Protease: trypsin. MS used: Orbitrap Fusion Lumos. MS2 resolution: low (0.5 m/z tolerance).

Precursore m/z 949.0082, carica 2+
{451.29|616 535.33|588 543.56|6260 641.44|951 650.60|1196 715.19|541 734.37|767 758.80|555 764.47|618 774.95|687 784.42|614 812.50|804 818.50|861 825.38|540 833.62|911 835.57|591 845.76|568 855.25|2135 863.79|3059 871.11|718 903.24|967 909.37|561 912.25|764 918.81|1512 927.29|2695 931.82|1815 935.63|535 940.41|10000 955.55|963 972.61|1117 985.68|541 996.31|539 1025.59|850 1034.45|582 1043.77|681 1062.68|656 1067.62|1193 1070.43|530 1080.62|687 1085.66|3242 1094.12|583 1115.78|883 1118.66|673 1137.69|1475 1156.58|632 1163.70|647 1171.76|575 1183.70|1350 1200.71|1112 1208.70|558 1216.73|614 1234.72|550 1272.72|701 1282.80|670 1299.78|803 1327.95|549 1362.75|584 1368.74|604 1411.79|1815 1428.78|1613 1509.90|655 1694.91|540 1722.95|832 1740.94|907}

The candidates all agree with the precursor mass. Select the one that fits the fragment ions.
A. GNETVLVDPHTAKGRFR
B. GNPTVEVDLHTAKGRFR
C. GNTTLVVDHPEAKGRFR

Answer: B
For the b and y ions, the match counts are 10 for A, 19 for B and 9 for C.

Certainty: very high
Ion assignments: 535.33 [y4] | 734.37 [y6] | 835.57 [y7] | 972.61 [y8] | 1085.66 [y9] | 543.56 [y9^2] | 1200.71 [y10] | 1299.78 [y11] | 650.60 [y11^2] | 1428.78 [y12] | 764.47 [y13^2] | 863.79 [y15^2] | 812.50 [b8] | 1062.68 [b10] | 1163.70 [b11] | 1234.72 [b12] | 1362.75 [b13] | 1722.95 [b16] | 818.50 [y7-NH3] | 955.55 [y8-NH3] | 1067.62 [y9-H2O] | 1183.70 [y10-NH3] | 1282.80 [y11-NH3] | 641.44 [y11-H2O^2] | 1411.79 [y12-NH3] | 1509.90 [y13-H2O] | 451.29 [b5-H2O] | 1216.73 [b12-H2O] | 784.42 [a8] | 1694.91 [a16] | 940.41 [parent-H2O^2]